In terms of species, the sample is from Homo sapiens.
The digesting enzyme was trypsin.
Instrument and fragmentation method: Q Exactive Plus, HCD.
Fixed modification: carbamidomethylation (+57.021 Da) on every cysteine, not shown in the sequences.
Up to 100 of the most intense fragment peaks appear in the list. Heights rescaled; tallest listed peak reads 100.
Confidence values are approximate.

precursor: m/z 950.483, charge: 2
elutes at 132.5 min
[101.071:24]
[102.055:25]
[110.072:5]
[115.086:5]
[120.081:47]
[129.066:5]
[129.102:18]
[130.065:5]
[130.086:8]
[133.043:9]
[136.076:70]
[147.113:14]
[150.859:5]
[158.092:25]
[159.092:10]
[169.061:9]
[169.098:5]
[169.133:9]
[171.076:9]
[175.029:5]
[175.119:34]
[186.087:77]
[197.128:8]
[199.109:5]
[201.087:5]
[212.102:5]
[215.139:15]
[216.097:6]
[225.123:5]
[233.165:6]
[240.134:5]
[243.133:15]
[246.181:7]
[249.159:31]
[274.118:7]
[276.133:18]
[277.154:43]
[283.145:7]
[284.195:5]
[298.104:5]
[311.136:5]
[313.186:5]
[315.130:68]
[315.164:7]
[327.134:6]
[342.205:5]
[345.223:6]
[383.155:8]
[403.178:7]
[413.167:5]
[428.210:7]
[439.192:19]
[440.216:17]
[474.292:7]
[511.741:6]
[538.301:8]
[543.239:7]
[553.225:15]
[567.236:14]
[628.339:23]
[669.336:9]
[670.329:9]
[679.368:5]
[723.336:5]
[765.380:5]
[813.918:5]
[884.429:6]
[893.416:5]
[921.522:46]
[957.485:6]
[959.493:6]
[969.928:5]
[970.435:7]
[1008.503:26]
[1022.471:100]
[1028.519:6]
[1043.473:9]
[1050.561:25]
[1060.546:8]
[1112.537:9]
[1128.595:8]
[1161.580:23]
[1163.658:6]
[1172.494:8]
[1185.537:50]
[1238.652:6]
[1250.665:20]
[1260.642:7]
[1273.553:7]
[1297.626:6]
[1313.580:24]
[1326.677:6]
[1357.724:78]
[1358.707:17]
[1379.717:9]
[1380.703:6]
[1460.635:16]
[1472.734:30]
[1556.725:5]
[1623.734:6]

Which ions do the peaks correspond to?
147.113 = y1 | 246.181 = y2 | 474.292 = y4 | 959.493 = y8 | 1060.546 = y9 | 1161.580 = y10 | 1357.724 = y12 | 679.368 = y12(2+) | 1472.734 = y13 | 186.087 = b2 | 315.130 = b3 | 428.210 = b4 | 543.239 = b5 | 129.102 = y1-H2O | 130.086 = y1-NH3 | 169.061 = b2-NH3 | 298.104 = b3-NH3 | 158.092 = a2 | 101.071 = immonium Q | 102.055 = immonium E

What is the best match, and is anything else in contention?
NAELDPVTTEEQVLDVK - 0.99

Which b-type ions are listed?
b2, b3, b4 and b5.

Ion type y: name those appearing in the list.
y1, y2, y4, y8, y9, y10, y12 and y13.